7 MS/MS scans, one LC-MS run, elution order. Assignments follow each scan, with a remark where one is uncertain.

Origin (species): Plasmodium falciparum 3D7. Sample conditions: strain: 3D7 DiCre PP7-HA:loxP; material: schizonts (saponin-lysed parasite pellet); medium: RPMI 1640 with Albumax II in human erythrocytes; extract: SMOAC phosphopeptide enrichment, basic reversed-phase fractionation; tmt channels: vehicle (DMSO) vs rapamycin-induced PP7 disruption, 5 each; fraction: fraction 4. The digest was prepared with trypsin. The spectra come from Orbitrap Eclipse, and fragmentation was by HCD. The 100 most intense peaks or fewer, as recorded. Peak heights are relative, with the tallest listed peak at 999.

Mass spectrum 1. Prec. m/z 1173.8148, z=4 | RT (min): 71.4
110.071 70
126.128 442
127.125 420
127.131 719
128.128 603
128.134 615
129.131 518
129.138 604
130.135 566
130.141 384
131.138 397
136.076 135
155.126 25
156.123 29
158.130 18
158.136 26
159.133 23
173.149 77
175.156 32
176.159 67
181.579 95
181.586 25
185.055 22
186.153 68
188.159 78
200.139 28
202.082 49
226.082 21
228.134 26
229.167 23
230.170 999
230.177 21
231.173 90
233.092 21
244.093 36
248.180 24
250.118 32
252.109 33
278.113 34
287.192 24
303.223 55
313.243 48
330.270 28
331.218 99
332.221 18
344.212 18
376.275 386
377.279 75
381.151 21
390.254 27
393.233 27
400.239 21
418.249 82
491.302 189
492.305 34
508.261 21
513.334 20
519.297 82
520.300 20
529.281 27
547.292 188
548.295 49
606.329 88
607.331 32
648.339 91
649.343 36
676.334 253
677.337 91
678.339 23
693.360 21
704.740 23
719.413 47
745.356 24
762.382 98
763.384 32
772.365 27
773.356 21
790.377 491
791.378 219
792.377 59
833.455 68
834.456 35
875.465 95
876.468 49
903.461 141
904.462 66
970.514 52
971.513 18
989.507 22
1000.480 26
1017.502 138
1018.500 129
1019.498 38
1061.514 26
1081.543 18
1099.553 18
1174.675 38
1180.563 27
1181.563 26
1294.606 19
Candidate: (tmt)-TSEENINYNS(ph)NNSNEN(deam)SVQDK(tmt)K(tmt)SVEEHNIDDK(tmt) (15%) or (tmt)-TSEENINYNS(ph)NNSN(deam)ENSVQDK(tmt)K(tmt)SVEEHNIDDK(tmt) (15%) or (tmt)-TSEENINYNS(ph)NN(deam)SNENSVQDK(tmt)K(tmt)SVEEHNIDDK(tmt) (15%) or (tmt)-TSEENINYNS(ph)N(deam)NSNENSVQDK(tmt)K(tmt)SVEEHNIDDK(tmt) (15%)
Peak assignments (best match): whole tag = 230.170, reporter ion = 127.131, reporter ion = 128.134, reporter ion = 129.138, reporter ion = 128.128, reporter ion = 130.135, reporter ion = 129.131, b5 = 790.377, reporter ion = 126.128, reporter ion = 127.125, reporter ion = 131.138, y1 = 376.275, reporter ion = 130.141, b4 = 676.334, b5 iso1 = 791.378, y2 = 491.302, b3 = 547.292, b6 = 903.461, b7 = 1017.502, imm. Y = 136.076, b7 iso1 = 1018.500, b1 = 331.218, a5 = 762.382, a6 = 875.465, b4 iso1 = 677.337, a4 = 648.339, whole tag iso1 = 231.173, y3 = 606.329, b2 = 418.249, a3 = 519.297, y1 iso1 = 377.279, imm. H = 110.071, y5 = 833.455, b6 iso1 = 904.462, b5 iso2 = 792.377, a1 = 303.223, y6 = 970.514, a6 iso1 = 876.468, int. NS = 202.082, b3 iso1 = 548.295, y4 = 719.413, b7 iso2 = 1019.498, a4 iso1 = 649.343, int. EN = 244.093, y5 iso1 = 834.456, y2 iso1 = 492.305, int. NY = 278.113, int. HN = 252.109, a5 iso1 = 763.384, int. NY-CO = 250.118, y3 iso1 = 607.331, int. NI-CO = 200.139, b8 = 1180.563, b5-H2O = 772.365, a2 = 390.254, b3-H2O = 529.281, int. NI = 228.134, b8 iso1 = 1181.563, b7-NH3 = 1000.480, b4 iso2 = 678.339, a7 = 989.507, b2-H2O = 400.239, int. EHN = 381.151, int. EN-H2O = 226.082, b5-NH3 = 773.356, a3 iso1 = 520.300, b9 = 1294.606, y6 iso1 = 971.513, y7-H2O = 1081.543, b1 iso1 = 332.221, y7 = 1099.553

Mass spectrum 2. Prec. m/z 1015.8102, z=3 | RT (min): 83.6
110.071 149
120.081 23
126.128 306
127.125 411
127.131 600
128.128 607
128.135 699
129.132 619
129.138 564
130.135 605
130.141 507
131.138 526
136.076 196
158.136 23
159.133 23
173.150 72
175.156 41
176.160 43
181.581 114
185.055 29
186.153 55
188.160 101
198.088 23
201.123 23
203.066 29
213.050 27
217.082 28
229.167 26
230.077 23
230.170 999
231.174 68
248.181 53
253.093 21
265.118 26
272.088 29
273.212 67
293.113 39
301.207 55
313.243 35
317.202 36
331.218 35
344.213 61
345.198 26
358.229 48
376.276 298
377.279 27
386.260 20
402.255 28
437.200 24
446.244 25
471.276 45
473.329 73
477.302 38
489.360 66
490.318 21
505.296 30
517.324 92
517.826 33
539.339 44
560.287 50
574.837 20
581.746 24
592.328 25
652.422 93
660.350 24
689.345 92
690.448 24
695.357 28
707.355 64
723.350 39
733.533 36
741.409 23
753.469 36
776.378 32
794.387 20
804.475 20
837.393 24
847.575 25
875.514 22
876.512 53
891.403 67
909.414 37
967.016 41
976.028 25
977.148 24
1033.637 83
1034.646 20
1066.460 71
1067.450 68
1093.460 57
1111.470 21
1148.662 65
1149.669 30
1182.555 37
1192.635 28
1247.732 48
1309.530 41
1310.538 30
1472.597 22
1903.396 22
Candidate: (tmt)-AGFSDSDSDS(ph)EYEVVDGENK(tmt)K(tmt) (65%) or (tmt)-AGFSDSDS(ph)DSEYEVVDGENK(tmt)K(tmt) (30%) or (tmt)-AGFSDSDSDSEY(ph)EVVDGENK(tmt)K(tmt) (5%)
The doubt is over which residue is modified.
Species: Plasmodium falciparum
Peak assignments (best match): whole tag = 230.170, reporter ion = 128.135, reporter ion = 129.132, reporter ion = 128.128, reporter ion = 130.135, reporter ion = 127.131, reporter ion = 129.138, reporter ion = 131.138, reporter ion = 130.141, reporter ion = 127.125, reporter ion = 126.128, y1 = 376.276, imm. Y = 136.076, y5²⁺ = 517.324, b5-H2O = 689.345, y5 = 1033.637, whole tag iso1 = 231.174, a1 = 273.212, b7-H2O = 891.403, y6 = 1148.662, b5 = 707.355, b9-H2O = 1093.460, b1 = 301.207, y7 = 1247.732, b2 = 358.229, b11-H3PO4 = 1309.530, a3 = 477.302, b7 = 909.414, y2 = 733.533, y5²⁺ iso1 = 517.826, b6-H2O = 776.378, b3 = 505.296, b11-H3PO4 iso1 = 1310.538, y6 iso1 = 1149.669, y1 iso1 = 377.279, b4 = 592.328, y3 = 847.575, imm. F = 120.081, b12-H3PO4 = 1472.597, b9 = 1111.470, y6²⁺ = 574.837, y5 iso1 = 1034.646, b6 = 794.387

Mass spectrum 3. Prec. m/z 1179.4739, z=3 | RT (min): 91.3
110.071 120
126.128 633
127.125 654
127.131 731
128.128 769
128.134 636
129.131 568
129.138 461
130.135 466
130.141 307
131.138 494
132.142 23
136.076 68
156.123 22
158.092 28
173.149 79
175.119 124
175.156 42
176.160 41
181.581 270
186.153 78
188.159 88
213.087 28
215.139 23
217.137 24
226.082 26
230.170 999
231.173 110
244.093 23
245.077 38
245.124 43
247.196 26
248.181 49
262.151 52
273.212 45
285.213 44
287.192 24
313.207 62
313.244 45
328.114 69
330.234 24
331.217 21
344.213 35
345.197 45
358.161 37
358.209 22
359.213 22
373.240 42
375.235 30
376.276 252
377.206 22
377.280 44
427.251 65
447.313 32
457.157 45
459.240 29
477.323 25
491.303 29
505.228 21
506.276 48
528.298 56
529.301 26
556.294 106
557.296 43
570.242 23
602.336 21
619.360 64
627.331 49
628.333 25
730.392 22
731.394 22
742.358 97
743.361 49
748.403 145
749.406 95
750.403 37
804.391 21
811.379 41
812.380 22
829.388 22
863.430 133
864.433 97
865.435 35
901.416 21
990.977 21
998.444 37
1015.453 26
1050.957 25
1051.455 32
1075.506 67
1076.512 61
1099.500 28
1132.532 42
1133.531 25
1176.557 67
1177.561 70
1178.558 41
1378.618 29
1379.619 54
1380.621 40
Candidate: (tmt)-M(ox)NEADS(ph)ADS(ph)DDEK(tmt)DSDTPDDELMISR with an M+1 precursor (80%)
Peak assignments: whole tag = 230.170, reporter ion = 128.128, reporter ion = 127.131, reporter ion = 127.125, reporter ion = 128.134, reporter ion = 126.128, reporter ion = 129.131, reporter ion = 131.138, reporter ion = 130.135, reporter ion = 129.138, reporter ion = 130.141, y6 = 748.403, y7 = 863.430, y1 = 175.119, whole tag iso1 = 231.173, b3-CH4SO = 556.294, b5-CH4SO = 742.358, y7 iso1 = 864.433, y6 iso1 = 749.406, y10 iso1 = 1177.561, y9 = 1075.506, y10 = 1176.557, b2-CH4SO = 427.251, y5 = 619.360, y9 iso1 = 1076.512, y12 iso1 = 1379.619, y2 = 262.151, b5-CH4SO iso1 = 743.361, b4-CH4SO = 627.331, y4 = 506.276, b3-CH4SO iso1 = 557.296, y2-NH3 = 245.124, y10 iso2 = 1178.558, y12 iso2 = 1380.621, y6 iso2 = 750.403, y7 iso2 = 865.435, y3 = 375.235, y12 = 1378.618, y1-NH3 = 158.092, b4-CH4SO iso1 = 628.333, reporter ion iso1 = 132.142, y6-H2O iso1 = 731.394, y3-NH3 = 358.209, y6-H2O = 730.392, b1 = 377.206, y5-NH3 = 602.336

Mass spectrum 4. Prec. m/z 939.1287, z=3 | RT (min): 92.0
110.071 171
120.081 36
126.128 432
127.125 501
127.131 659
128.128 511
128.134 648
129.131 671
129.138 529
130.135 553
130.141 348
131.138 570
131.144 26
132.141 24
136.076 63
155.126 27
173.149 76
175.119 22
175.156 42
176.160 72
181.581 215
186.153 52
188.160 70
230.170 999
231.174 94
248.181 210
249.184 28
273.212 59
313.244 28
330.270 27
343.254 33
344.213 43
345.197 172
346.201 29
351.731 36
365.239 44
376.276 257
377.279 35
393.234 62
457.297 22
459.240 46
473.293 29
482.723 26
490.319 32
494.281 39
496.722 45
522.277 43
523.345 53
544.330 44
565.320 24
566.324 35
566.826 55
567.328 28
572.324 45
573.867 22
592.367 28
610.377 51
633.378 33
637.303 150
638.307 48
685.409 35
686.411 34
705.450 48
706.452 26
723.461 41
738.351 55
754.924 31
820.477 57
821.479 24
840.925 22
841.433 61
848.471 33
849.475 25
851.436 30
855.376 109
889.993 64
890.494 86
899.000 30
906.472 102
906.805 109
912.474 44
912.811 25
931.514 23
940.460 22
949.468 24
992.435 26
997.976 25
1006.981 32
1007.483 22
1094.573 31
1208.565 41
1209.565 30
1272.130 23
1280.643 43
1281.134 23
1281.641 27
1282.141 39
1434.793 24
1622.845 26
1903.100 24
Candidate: (tmt)-YEDTINQDK(tmt)DT(ph)DDISFK(tmt) with an M+1 precursor (99%)
Modifications: a TMT 6/10/11-plex tag on the N-terminus, a TMT 6/10/11-plex tag on K9, phosphorylation on T11 and a TMT 6/10/11-plex tag on K17 | Species: Plasmodium falciparum | Order not fixed by the main ion series: N6-D8, K9-D10, T11-D13
Peak assignments: whole tag = 230.170, reporter ion = 129.131, reporter ion = 127.131, reporter ion = 128.134, reporter ion = 131.138, reporter ion = 130.135, reporter ion = 129.138, reporter ion = 128.128, reporter ion = 127.125, reporter ion = 126.128, reporter ion = 130.141, y1 = 376.276, b3 = 637.303, whole tag iso1 = 231.174, imm. Y = 136.076, b1 = 393.234, b10²⁺ iso1 = 841.433, y5-H2O = 820.477, b4 = 738.351, y2 = 523.345, y3 = 610.377, y4-H2O = 705.450, b3 iso1 = 638.307, a1 = 365.239, b2 = 522.277, y4 = 723.461, b8 = 1208.565, a2 = 494.281, imm. F = 120.081, y1 iso1 = 377.279, y9-H3PO4²⁺ = 754.924, b8 iso1 = 1209.565, b5 = 851.436, y3-H2O = 592.367, y4-H2O iso1 = 706.452, reporter ion = 131.144, reporter ion iso1 = 132.141, y5-H2O iso1 = 821.479, b10²⁺ = 840.925

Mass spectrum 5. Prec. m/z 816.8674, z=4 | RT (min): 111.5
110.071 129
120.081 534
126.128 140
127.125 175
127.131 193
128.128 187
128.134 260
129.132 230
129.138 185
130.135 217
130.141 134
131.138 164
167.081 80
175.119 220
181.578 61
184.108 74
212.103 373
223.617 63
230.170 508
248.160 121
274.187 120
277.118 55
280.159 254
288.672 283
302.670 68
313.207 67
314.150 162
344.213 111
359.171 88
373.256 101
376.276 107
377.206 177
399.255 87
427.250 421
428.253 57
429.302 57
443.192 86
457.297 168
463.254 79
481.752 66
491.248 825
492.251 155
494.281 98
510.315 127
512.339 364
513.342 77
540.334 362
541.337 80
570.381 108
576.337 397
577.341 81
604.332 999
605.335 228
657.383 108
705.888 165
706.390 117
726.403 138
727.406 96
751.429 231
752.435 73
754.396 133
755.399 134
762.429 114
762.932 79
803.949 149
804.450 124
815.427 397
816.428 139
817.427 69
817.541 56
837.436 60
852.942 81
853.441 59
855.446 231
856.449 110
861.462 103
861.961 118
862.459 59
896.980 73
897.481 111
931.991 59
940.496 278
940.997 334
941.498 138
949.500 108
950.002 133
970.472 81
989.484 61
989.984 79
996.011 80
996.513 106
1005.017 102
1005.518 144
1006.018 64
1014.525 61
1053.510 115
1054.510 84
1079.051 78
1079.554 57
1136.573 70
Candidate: (tmt)-M(ox)NIPNFES(ph)ADT(ph)LK(tmt)TDES(ph)FHVVR (98%)
Modifications: a TMT 6/10/11-plex tag on the N-terminus, oxidation on M1, phosphorylation on S8, phosphorylation on T11, a TMT 6/10/11-plex tag on K13 and phosphorylation on S17 | Mass error: -0.4 ppm | Species: Plasmodium falciparum | Order not fixed by the main ion series: P4-S17
Peak assignments: b3 = 604.332, b2 = 491.248, imm. F = 120.081, whole tag = 230.170, b2-CH4SO = 427.250, a3 = 576.337, b3-CH4SO = 540.334, reporter ion = 128.134, y7-H3PO4 = 855.446, b5-CH4SO = 751.429, reporter ion = 129.132, b3 iso1 = 605.335, y1 = 175.119, reporter ion = 130.135, reporter ion = 127.131, reporter ion = 128.128, reporter ion = 129.138, b1 = 377.206, reporter ion = 127.125, reporter ion = 131.138, b2 iso1 = 492.251, reporter ion = 126.128, y6-H3PO4 = 726.403, reporter ion = 130.141, imm. H = 110.071, y4 = 510.315, y2 = 274.187, y7-H3PO4 iso1 = 856.449, y5 = 657.383, y3 = 373.256, y6-H3PO4 iso1 = 727.406, int. PNF = 359.171, y8-H3PO4 = 970.472, a3 iso1 = 577.341, b3-CH4SO iso1 = 541.337, a2 = 463.254, b5-CH4SO iso1 = 752.435, b2-CH4SO iso1 = 428.253

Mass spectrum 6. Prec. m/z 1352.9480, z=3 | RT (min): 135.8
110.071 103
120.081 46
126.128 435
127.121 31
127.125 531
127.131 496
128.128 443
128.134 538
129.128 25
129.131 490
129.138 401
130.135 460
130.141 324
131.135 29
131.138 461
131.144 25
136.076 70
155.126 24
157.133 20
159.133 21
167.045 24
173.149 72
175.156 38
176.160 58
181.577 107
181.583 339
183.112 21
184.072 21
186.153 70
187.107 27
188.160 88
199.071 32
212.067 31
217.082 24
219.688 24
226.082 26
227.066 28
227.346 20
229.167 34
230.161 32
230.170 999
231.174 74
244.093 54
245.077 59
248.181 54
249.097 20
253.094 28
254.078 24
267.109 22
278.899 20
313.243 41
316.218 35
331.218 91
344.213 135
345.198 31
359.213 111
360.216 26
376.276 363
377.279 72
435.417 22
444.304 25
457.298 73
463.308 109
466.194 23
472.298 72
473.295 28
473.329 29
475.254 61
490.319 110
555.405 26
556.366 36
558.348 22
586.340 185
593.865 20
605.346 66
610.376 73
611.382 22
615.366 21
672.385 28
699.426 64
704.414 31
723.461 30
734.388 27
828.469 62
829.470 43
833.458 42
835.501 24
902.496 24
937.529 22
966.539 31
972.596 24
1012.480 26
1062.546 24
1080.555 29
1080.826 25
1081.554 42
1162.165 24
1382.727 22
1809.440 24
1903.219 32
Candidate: (tmt)-ELNLEHDNNVLDEYNSRNS(ph)S(ph)DEIDQIFSK(tmt) with an M+1 precursor (20%) or (tmt)-ELNLEHDNNVLDEYNS(ph)RNSS(ph)DEIDQIFSK(tmt) with an M+1 precursor (20%) or (tmt)-ELNLEHDNNVLDEYNS(ph)RNS(ph)SDEIDQIFSK(tmt) with an M+1 precursor (15%) or (tmt)-ELNLEHDNNVLDEY(ph)NSRNSS(ph)DEIDQIFSK(tmt) with an M+1 precursor (15%)
The doubt is over which residue is modified.
Peak assignments (best match): whole tag = 230.170, reporter ion = 128.134, reporter ion = 127.125, reporter ion = 127.131, reporter ion = 129.131, reporter ion = 131.138, reporter ion = 130.135, reporter ion = 128.128, reporter ion = 126.128, reporter ion = 129.138, y1 = 376.276, reporter ion = 130.141, b3 = 586.340, b1 = 359.213, y2 = 463.308, imm. H = 110.071, a1 = 331.218, whole tag iso1 = 231.174, y3 = 610.376, y1 iso1 = 377.279, b2 = 472.298, imm. Y = 136.076, b4 = 699.426, b5 = 828.469, imm. F = 120.081, b5 iso1 = 829.470, b7 iso1 = 1081.554, y6 = 966.539, reporter ion = 127.121, y4 = 723.461, reporter ion = 131.135, b7 = 1080.555, b15-H2O²⁺ = 1012.480, b1 iso1 = 360.216, reporter ion = 129.128, a2 = 444.304, reporter ion = 131.144, b7-H2O = 1062.546, a3 = 558.348, y3 iso1 = 611.382

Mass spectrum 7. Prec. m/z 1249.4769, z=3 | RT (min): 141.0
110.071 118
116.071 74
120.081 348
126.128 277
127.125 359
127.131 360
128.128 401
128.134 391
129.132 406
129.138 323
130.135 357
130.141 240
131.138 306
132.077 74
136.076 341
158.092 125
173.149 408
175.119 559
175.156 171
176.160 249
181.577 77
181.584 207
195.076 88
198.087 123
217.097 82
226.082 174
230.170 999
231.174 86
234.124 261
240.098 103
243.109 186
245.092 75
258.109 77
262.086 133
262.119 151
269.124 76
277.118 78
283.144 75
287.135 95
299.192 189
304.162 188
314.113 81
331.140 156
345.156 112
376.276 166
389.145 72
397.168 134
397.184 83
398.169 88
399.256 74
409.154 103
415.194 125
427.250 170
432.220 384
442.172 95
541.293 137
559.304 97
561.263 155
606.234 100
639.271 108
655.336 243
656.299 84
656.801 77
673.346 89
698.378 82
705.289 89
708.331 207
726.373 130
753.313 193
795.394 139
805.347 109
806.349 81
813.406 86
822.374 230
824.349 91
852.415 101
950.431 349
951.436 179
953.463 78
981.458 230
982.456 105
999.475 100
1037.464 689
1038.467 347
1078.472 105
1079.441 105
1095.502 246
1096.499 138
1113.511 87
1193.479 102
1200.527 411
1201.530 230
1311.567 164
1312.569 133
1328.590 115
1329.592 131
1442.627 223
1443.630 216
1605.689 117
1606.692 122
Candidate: (tmt)-S(ph)QNNASGENFS(ph)QM(ox)NFY(ph)NQYSGANFEQER (55%) or (tmt)-S(ph)QNNAS(ph)GENFS(ph)QM(ox)NFYNQYSGANFEQER (35%)
The doubt is over which residue is modified.
Species: Plasmodium falciparum
Peak assignments (best match): whole tag = 230.170, y9 = 1037.464, y1 = 175.119, y10 = 1200.527, reporter ion = 129.132, reporter ion = 128.128, reporter ion = 128.134, y3 = 432.220, reporter ion = 127.131, reporter ion = 127.125, reporter ion = 130.135, y8 = 950.431, imm. F = 120.081, y9 iso1 = 1038.467, imm. Y = 136.076, reporter ion = 129.138, reporter ion = 131.138, reporter ion = 126.128, int. NF-CO = 234.124, b4-H3PO4 = 655.336, reporter ion = 130.141, y6 = 822.374, y10 iso1 = 1201.530, y12 = 1442.627, y12 iso1 = 1443.630, y5 = 708.331, b4 = 753.313, y2 = 304.162, int. QN = 243.109, y8 iso1 = 951.436, b2-H3PO4 = 427.250, y11-NH3 = 1311.567, y4 = 561.263, int. NF = 262.119, b3-H3PO4 = 541.293, b1 = 397.168, int. M(ox)N = 262.086, y11-NH3 iso1 = 1312.569, y11 iso1 = 1329.592, b5-H3PO4 = 726.373, y1-NH3 = 158.092, y3-NH3 = 415.194, y11 = 1328.590, y6-NH3 = 805.347, b3 = 639.271, b8-H2O = 1079.441, int. EQ-H2O = 240.098, int. M(ox)NF = 409.154, b9-H2O = 1193.479, b8-H3PO4 = 999.475, y2-NH3 = 287.135, b5 = 824.349, b9-H3PO4 = 1113.511, b6-H3PO4 = 813.406, whole tag iso1 = 231.174, y6-NH3 iso1 = 806.349, int. FE = 277.118, int. EQ = 258.109